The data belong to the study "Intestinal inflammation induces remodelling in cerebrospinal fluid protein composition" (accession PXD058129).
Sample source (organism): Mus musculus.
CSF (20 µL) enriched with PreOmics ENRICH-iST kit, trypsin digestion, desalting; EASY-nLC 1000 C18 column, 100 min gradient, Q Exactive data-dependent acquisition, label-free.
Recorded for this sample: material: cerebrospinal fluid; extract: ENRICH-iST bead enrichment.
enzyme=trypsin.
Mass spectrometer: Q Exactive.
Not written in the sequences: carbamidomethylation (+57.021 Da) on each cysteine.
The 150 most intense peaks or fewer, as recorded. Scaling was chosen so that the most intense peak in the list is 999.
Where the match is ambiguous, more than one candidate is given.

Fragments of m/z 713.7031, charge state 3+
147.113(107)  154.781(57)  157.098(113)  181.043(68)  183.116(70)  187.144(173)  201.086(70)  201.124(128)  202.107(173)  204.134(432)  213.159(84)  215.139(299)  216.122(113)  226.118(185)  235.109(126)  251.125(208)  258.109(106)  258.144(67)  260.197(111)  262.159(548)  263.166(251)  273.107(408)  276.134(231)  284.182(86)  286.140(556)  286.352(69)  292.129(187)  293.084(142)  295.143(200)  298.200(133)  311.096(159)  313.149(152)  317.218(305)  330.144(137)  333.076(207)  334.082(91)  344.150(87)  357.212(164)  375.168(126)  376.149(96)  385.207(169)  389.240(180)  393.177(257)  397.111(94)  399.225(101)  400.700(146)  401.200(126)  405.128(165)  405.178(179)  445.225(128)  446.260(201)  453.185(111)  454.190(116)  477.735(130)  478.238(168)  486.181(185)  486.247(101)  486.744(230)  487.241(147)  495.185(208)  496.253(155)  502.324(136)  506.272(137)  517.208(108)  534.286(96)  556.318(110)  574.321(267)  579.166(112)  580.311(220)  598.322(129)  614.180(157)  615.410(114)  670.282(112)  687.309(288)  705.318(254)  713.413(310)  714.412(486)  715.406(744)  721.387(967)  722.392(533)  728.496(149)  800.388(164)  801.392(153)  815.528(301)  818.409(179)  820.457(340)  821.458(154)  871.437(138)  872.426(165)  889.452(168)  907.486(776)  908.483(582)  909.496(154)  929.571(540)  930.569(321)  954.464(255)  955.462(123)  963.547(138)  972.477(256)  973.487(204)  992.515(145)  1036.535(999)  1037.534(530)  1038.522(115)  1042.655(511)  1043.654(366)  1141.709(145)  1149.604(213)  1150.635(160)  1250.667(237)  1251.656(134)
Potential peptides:
1. QYTPQSLATLESVFQELGK	0.99
PTMs: none
Chemical formula: C96H151N23O32
Calculated mass: 2138.0895 Da
Error: -1.0 ppm
Bonds covered: 15 of 18
From protein: Secretogranin-2 (Scg2, Q03517)
Species: Mus musculus
Precursor neutral mass: 2138.087 Da
Specificity: one end was not made by the enzyme
Fragment annotation:
y1 147.11
y2 204.13
b2 292.13
PQS internal 313.15
y3 317.22
b3-18 375.17
b3-17 376.15
b3 393.18
FQE internal 405.18
y4 446.26
y5-18 556.32
y5 574.32
PQSLAT internal 598.32
b6-18 687.31
b6 705.32
y6 721.39
y6 13C 722.39
b7-18 800.39
b7-18 13C 801.39
b7 818.41
y7 820.46
y7 13C 821.46
b8-18 871.44
b8-17 872.43
b8 889.45
y8 907.49
y8 13C 908.48
b9-18 972.48
b9-18 13C 973.49
y9 1036.54
y9 13C 1037.53
y10 1149.60
y11 1250.67